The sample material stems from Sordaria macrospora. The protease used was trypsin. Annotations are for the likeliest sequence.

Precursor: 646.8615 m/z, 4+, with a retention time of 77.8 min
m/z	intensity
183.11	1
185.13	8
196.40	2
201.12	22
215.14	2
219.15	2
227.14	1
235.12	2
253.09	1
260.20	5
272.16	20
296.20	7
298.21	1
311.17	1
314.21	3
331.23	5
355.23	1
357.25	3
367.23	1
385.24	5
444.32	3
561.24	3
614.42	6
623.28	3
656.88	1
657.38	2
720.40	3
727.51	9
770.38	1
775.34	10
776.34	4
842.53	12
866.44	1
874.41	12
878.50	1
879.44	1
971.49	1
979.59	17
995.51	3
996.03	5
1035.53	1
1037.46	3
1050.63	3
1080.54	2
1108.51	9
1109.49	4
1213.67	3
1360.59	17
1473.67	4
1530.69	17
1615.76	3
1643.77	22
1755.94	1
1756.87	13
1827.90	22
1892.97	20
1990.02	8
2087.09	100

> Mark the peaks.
{"b2-H2O": 183.11, "internal-IA": 185.13, "b2": 201.12, "internal-PH": 235.12, "internal-HD": 253.09, "y2": 260.20, "internal-SIA": 272.16, "b3-H2O": 296.20, "internal-IAI": 298.21, "b3": 314.21, "y3": 331.23, "internal-GLIA": 355.23, "a4": 357.25, "b4-H2O": 367.23, "b4": 385.24, "y4": 444.32, "internal-PPHND": 561.24, "y6": 614.42, "y12²⁺": 656.88, "y7": 727.51, "y8": 842.53, "y9": 979.59, "y18²⁺": 995.51, "y19-NH3²⁺": 1035.53, "y10": 1050.63, "y11": 1213.67, "y16": 1755.94, "y17": 1892.97, "y18": 1990.02, "y19": 2087.09}

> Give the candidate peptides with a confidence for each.
ISIAIPPHNDVDVYAHDIGLIAIK (prob. 0.99)

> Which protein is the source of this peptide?
Sulfite reductase [NADPH] subunit beta (SMACR_07163, A0A8S8ZTY8), residues 1176 to 1199.